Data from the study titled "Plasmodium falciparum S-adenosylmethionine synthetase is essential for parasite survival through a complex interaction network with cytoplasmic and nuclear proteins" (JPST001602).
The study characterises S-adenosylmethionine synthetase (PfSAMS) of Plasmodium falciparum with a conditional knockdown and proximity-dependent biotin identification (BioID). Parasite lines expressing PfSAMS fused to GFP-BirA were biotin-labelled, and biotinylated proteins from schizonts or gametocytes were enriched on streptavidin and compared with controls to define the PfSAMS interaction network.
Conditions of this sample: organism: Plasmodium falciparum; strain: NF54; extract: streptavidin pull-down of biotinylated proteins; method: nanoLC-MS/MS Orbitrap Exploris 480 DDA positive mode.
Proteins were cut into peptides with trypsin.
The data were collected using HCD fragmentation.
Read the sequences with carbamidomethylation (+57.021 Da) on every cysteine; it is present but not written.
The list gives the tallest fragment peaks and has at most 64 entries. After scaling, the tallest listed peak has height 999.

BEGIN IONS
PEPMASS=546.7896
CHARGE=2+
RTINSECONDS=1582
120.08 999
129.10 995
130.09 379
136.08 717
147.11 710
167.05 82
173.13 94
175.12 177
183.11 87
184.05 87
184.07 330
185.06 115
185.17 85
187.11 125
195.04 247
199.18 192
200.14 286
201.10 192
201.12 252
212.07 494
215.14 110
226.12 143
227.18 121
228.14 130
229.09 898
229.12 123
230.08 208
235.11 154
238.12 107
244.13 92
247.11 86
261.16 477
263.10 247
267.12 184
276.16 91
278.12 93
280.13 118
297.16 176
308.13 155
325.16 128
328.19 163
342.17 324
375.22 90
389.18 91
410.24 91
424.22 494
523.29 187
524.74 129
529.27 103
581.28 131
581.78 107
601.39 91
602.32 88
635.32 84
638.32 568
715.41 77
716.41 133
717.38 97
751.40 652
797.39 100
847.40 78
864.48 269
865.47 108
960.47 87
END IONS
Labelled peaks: y1+ +K 147.11 | y2+ +N 261.16 | y3+ +Y 424.22 | y4+ +V 523.29 | y5+ +D 638.32 | y6+ +L 751.40 | y7+ +L 864.48 | b2+ +NN 229.09 | b3+ +L 342.17 | y1-H2O+ 129.10 | y1-NH3+ 130.09 | y2-NH3+ 244.13 | b2-NH3+ 212.07 | b3-NH3+ 325.16 | a2+ 201.10 | int(LL-CO) 199.18 | int(NL-CO) 200.14 | int(LD-CO) 201.12 | int(LL) 227.18 | int(NL) 228.14 | int(LD) 229.12 | int(YN) 278.12 | int(LDV) 328.19 | Imm-Y 136.08
Possible identities:
#1 NNLLDVYNK 0.99
Monoisotopic mass: 1091.5611 Da; Share of listed intensity explained: 60%; Bonds covered: 7 of 8; Neutral mass: 1091.565 Da